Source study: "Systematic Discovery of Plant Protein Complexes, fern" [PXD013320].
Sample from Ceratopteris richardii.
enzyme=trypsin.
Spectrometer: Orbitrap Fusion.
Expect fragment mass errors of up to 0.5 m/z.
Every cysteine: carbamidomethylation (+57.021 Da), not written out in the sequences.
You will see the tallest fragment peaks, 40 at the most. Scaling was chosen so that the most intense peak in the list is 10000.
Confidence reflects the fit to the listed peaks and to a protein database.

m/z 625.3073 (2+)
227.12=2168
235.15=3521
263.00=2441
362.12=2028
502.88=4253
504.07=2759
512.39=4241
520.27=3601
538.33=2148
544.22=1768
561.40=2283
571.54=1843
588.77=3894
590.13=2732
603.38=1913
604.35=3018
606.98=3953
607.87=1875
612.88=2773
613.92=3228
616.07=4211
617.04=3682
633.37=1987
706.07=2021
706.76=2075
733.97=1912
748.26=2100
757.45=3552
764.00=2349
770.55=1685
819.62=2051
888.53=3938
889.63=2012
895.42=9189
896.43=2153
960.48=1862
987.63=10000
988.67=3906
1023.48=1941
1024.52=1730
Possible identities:
#1 ILQFDIDDDR 99%
Modifications: none
Explained intensity: 28%
Backbone bonds with an ion: 6 of 9
Protein's organism: Ceratopteris richardii
Assignments:
227.12	b2
512.39	y8^2
520.27	y4
616.07	prec-18^2
633.37	y5
748.26	y6
895.42	y7
896.43	y7 13C
960.48	b8
1023.48	y8